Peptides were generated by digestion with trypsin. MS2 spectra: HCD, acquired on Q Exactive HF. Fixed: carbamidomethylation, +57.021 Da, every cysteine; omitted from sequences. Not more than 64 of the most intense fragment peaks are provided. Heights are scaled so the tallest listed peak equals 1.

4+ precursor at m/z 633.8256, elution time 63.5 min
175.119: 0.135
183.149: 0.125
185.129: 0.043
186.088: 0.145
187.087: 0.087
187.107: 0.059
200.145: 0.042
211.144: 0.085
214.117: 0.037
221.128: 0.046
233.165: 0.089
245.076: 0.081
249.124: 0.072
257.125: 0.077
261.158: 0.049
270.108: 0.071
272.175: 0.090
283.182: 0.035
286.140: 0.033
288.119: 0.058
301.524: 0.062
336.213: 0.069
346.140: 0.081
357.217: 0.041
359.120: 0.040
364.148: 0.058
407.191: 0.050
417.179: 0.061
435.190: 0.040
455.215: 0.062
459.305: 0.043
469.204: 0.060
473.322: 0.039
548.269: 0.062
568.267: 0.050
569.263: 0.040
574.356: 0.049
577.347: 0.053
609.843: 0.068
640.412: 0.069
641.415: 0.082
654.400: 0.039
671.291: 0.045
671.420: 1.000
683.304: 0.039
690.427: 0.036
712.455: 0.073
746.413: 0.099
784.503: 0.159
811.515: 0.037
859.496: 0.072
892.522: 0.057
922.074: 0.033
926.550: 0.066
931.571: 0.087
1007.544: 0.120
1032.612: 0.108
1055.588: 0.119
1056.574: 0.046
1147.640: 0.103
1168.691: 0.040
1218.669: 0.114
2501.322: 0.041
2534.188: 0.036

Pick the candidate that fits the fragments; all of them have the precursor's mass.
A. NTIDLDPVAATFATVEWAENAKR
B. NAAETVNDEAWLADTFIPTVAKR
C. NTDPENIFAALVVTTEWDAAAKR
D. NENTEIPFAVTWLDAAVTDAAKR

NAAETVNDEAWLADTFIPTVAKR, choice B.

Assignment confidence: 99%
Fragment assignments: 175.119 = y1; 183.149 = internal IP-CO; 185.129 = internal LA; 186.088 = b2; 211.144 = internal IP; 214.117 = internal VN; 221.128 = internal TF-CO; 245.076 = internal DE; 249.124 = internal TF; 257.125 = b3; 270.108 = internal ADT-H2O; 288.119 = internal ADT; 336.213 = y6²⁺; 346.140 = internal DTF-H2O; 359.120 = internal NDE; 364.148 = internal DTF; 435.190 = internal ADTF; 469.204 = b5-H2O; 473.322 = y4; 568.267 = b6-H2O; 569.263 = b6-NH3; 574.356 = y5; 609.843 = y11²⁺; 654.400 = y6-NH3; 671.420 = y6; 683.304 = b7-NH3; 784.503 = y7; 931.571 = y8; 1032.612 = y9; 1147.640 = y10; 1218.669 = y11
Probable second peptide in the scan: IFDTTLAIFAR/2 at m/z 634.36, with 261.158 = b2; 577.347 = y5; 690.427 = y6; 892.522 = y8; 1007.544 = y9